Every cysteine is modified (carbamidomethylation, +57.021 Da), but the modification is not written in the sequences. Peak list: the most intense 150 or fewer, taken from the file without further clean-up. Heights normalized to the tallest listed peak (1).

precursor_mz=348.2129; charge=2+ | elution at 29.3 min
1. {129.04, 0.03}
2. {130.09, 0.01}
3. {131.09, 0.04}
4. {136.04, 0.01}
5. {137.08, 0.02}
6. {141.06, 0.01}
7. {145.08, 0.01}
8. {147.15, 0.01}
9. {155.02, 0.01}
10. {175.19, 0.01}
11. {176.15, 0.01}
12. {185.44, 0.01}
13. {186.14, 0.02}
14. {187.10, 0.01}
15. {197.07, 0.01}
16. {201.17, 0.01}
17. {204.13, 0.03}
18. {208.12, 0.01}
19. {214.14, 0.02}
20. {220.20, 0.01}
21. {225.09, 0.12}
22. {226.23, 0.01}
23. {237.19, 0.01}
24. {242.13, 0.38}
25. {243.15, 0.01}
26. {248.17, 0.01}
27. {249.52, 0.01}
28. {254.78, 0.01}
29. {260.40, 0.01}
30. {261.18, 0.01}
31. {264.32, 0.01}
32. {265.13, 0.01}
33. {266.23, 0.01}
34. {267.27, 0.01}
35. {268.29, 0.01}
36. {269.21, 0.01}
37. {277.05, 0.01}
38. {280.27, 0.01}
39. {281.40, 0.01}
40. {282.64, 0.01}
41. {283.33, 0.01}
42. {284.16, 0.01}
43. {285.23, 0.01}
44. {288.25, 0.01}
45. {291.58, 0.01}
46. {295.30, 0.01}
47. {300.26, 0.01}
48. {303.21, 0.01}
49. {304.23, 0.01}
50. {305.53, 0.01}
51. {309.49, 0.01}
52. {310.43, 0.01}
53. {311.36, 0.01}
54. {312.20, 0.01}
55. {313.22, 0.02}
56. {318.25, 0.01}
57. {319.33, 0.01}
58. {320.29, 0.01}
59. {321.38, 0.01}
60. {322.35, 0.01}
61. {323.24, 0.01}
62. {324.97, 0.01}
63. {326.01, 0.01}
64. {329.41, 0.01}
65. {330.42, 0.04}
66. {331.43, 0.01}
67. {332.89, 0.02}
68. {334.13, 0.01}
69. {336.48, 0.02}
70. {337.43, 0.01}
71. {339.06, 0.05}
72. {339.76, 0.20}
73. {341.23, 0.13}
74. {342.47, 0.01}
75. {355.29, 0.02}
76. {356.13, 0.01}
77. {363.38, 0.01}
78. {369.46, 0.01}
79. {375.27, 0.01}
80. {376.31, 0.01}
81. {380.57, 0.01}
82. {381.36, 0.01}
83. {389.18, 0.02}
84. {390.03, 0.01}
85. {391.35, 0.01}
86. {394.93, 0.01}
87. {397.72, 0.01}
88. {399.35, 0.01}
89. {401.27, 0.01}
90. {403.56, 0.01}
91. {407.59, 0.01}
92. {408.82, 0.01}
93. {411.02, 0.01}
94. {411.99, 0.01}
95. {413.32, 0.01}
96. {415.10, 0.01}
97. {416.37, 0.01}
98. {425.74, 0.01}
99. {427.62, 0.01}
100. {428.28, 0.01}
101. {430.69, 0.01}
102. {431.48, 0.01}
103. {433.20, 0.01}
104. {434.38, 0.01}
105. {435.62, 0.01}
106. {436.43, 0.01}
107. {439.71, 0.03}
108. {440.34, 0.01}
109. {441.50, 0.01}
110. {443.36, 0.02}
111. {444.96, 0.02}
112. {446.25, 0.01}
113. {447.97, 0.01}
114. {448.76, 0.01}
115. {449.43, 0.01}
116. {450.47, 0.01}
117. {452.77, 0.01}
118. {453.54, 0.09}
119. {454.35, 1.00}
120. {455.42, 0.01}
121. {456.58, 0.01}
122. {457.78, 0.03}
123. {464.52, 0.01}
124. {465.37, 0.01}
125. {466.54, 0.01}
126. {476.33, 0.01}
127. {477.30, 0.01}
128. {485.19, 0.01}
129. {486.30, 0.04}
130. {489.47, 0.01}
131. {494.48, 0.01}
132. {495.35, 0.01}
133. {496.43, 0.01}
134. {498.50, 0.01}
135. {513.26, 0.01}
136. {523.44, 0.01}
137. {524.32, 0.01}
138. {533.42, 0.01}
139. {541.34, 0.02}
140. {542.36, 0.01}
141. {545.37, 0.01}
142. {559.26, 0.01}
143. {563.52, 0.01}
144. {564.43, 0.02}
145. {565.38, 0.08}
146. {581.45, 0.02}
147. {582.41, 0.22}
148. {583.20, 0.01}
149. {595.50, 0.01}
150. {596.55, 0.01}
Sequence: AVADALK[+8.0142]
Confidence: moderate
Runners-up: none found
Neutral mass: 694.411 Da
Marked peaks: 454.35 (y(4)) | 242.13 (b(3)) | 225.09 (b(3)-17) | 541.34 (b(6)) | 455.42 (y(4)+i) | 542.36 (b(6)+i)

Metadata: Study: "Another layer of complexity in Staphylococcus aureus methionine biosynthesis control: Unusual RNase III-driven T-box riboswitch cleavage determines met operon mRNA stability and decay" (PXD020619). Sample from Staphylococcus aureus subsp. aureus str. Newman. Proteins were subjected to digestion with trypsin. Dissociation method: CID. The fragment scans are low resolution (about ±0.5 m/z).